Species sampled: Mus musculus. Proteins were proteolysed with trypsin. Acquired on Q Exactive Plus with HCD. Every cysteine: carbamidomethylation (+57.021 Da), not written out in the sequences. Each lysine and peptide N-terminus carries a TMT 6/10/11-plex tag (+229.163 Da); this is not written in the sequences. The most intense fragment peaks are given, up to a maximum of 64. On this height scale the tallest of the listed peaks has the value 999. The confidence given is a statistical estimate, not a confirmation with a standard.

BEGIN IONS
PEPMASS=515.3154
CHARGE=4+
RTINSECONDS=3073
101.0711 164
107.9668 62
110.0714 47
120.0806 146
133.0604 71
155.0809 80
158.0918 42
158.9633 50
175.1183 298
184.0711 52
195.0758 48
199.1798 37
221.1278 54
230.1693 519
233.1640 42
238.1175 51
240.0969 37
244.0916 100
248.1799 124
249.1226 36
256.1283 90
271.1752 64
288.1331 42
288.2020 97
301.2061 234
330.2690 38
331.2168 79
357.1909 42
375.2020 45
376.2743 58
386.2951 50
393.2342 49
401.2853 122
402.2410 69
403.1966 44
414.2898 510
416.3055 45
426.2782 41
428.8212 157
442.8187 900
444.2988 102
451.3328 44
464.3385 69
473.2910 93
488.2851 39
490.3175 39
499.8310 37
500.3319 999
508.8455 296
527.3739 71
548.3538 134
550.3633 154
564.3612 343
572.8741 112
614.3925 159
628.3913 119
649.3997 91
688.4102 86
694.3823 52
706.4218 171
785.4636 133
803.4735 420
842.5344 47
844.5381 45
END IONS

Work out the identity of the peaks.
* 175.12 = y1
* 288.20 = y2
* 401.29 = y3
* 548.35 = y4
* 649.40 = y5
* 706.42 = y6
* 803.47 = y7
* 402.24 = y7^2
* 301.21 = b1
* 414.29 = b2
* 527.37 = b3
* 442.82 = b4^2
* 500.33 = b5^2
* 564.36 = b6^2
* 628.39 = b7^2
* 158.09 = y1-NH3
* 271.18 = y2-NH3
* 688.41 = y6-H2O
* 785.46 = y7-H2O
* 393.23 = y7-H2O^2
* 386.30 = a2
* 155.08 = internal PG
* 221.13 = internal TF-CO
* 238.12 = internal PGT-H2O
* 244.09 = internal DQ
* 249.12 = internal TF
* 256.13 = internal PGT
* 403.20 = internal PGTF
* 473.29 = internal KD
* 101.07 = immonium Q
* 120.08 = immonium F
* 230.17 = tag ion

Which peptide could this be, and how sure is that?
1) ALLKDQQPGTFLLR [99%]

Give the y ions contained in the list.
y1, y2, y3, y4, y5, y6 and y7.